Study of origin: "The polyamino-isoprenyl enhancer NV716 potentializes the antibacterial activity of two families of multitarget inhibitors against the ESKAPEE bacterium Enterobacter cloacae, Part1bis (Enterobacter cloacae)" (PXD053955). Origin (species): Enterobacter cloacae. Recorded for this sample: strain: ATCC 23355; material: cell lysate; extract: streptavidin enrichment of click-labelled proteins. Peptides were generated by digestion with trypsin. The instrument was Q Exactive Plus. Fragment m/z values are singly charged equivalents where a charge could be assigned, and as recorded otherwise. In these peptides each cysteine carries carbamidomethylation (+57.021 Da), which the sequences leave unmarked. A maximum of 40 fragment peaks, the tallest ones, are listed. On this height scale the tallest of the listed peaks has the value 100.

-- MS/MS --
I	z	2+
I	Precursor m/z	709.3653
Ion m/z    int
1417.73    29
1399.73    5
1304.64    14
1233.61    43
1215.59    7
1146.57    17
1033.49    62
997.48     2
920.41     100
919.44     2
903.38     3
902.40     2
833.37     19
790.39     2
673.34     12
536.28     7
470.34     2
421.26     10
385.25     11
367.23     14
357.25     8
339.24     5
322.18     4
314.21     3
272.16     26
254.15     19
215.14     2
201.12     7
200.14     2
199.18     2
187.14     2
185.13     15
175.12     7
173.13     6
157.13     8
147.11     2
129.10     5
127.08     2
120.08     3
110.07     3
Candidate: LASLISCHDVFR, 0.99
Chemical formula: C62H100N18O18S
Share of listed intensity explained: 92%
Precursor neutral mass: 1416.716 Da
Residues whose order the peaks leave open: none
Peaks accounted for: 175.12 = y1, 322.18 = y2, 421.26 = y3, 536.28 = y4, 673.34 = y5, 833.37 = y6, 920.41 = y7, 1033.49 = y8, 1146.57 = y9, 1233.61 = y10, 1304.64 = y11, 185.13 = b2, 272.16 = b3, 385.25 = b4, 997.48 = b9, 902.40 = y7-H2O, 903.38 = y7-NH3, 1215.59 = y10-H2O, 254.15 = b3-H2O, 367.23 = b4-H2O, 157.13 = a2, 357.25 = a4, 1417.73 = precursor, 201.12 = internal SL, 314.21 = internal SLI, 110.07 = imm. H, 120.08 = imm. F